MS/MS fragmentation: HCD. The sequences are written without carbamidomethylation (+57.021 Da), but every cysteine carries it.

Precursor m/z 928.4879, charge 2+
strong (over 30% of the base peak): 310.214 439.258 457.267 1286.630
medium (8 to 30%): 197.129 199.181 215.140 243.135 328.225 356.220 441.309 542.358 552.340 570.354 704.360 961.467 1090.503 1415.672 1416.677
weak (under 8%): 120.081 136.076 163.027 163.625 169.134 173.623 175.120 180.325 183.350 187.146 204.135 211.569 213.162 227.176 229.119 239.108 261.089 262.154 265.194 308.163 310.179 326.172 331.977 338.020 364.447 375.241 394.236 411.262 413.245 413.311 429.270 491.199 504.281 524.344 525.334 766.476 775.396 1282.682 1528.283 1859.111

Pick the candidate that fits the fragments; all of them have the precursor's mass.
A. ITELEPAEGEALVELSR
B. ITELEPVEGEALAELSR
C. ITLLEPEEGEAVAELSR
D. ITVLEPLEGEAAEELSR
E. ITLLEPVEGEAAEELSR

E
Number of matched b and y ions: 6 for A, 6 for B, 10 for C, 10 for D and 15 for E.

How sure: 99%
What each peak is: {"1286.630": "y12", "439.258": "LEPV internal", "310.214": "b3-H2O", "457.267": "TLLE internal", "328.225": "b3", "961.467": "y9", "570.354": "b5", "197.129": "b2-H2O", "215.140": "b2", "1416.677": "y13 M+1", "552.340": "b5-H2O", "243.135": "LE internal", "1090.503": "y10", "356.220": "LLE internal", "1415.672": "y13", "542.358": "a5", "441.309": "b4", "704.360": "y6", "199.181": "LL-CO internal", "227.176": "LL internal", "326.172": "EPV internal", "775.396": "y7", "413.311": "a4", "504.281": "y4", "187.146": "a2", "766.476": "b7", "175.120": "y1", "262.154": "y2", "375.241": "y3", "308.163": "EPV-H2O internal", "229.119": "VE internal"}